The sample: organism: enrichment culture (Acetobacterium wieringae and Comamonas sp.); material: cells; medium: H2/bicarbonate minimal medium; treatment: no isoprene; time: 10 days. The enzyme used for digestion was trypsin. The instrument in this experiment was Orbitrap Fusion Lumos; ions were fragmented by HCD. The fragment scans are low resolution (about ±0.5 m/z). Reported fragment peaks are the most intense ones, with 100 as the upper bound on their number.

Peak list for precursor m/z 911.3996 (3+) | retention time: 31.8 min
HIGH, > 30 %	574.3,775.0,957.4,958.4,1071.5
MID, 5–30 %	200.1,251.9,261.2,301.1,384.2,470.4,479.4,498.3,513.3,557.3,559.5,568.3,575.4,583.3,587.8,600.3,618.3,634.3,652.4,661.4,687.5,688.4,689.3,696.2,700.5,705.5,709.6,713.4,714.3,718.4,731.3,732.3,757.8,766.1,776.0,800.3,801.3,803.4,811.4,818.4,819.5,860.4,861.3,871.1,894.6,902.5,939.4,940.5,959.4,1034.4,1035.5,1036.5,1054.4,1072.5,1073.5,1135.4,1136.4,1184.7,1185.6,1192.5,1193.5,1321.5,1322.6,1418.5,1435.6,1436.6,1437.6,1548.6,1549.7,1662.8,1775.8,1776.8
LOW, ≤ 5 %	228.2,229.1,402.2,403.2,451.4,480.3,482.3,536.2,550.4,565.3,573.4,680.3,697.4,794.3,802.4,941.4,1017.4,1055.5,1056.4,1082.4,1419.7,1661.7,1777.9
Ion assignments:
ion	m/z
y9	957.4
y9 M+1	958.4
b14^2	775.0
y10	1071.5
y5	574.3
y9^2	479.4
y10 M+1	1072.5
b13	1435.6
b6	731.3
b12	1321.5
y11	1184.7
y6	688.4
b9	1034.4
b12 M+1	1322.6
b13 M+1	1436.6
b6-18	713.4
b4	513.3
y9-17	940.5
b12-18^2	652.4
b7	818.4
y11 M+1	1185.6
b7-18	800.3
y10-17	1054.4
b6 M+1	732.3
b14-18^2	766.1
y5 M+1	575.4
b10	1135.4
y8	860.4
b14	1548.6
b13^2	718.4
b16 M+1	1776.8
y5-17	557.3
y9-18	939.4
b16	1775.8
b5	600.3
y6 M+1	689.3
y7	803.4
y2	261.2
b5-17	583.3
b9 M+1	1035.5
b7 M+1	819.5
b10^2	568.3
b12^2	661.4
b13-17	1418.5
b14 M+1	1549.7
b11	1192.5
b15 M+1	1662.8
b15	1661.7
y7^2	402.2
y10-17 M+1	1055.5
y9-17 M+1	941.4
b13-17 M+1	1419.7
y10^2	536.2
Top hit: HNNFSMSTDTGENLLNPGDNPSENK - confident
PTMs: none
Formula: C111H170N34O45S
Calculated monoisotopic mass: 2731.1780 Da
Mass error: -0.4 ppm
Matched intensity: 71%
Bonds covered: 17 of 24
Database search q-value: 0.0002
Measured neutral mass: 2731.177 Da
Residues whose order the peaks leave open: H1-F4, T8-D9, P21-E23, N24-K25